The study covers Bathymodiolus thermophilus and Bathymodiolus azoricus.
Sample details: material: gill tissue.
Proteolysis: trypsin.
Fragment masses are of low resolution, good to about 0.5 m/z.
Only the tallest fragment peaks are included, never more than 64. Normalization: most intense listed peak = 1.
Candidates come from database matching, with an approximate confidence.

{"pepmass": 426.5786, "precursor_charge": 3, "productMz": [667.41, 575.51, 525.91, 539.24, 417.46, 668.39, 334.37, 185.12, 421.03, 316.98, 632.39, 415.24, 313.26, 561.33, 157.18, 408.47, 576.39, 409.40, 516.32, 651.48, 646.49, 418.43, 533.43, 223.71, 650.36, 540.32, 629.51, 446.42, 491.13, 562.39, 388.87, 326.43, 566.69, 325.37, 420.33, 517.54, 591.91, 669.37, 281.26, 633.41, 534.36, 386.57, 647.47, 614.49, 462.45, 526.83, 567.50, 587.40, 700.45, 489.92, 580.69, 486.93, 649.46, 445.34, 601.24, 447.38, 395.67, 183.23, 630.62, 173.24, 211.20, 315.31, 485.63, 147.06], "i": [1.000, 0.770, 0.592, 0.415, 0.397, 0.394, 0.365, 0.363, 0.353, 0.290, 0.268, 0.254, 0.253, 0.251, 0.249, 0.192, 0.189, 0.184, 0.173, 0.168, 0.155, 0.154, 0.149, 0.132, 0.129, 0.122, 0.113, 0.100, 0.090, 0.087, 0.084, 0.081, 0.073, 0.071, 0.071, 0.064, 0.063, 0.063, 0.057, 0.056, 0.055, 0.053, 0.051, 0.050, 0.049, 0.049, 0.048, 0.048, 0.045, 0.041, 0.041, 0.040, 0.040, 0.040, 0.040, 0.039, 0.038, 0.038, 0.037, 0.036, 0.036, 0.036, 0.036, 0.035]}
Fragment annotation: 147.06: y1 +K | 446.42: y4 +GNK | 223.71: y4++ | 561.33: y5 +D | 632.39: y6 +A | 316.98: y6++ | 525.91: y10++ | 575.51: y11++ +V | 462.45: b4 | 533.43: b5 +A | 646.49: b6 +L | 516.32: b5-NH3 | 421.03: precursor-H2O+++ | 447.38: y4 iso1 | 534.36: b5 iso1 | 562.39: y5 iso1 | 633.41: y6 iso1 | 647.47: b6 iso1
Leading candidate: KVAYALADGNKK
Match probability: 99%
Error: +0.0 ppm | Explained intensity: 36% | Cleavages seen: 8 of 11 | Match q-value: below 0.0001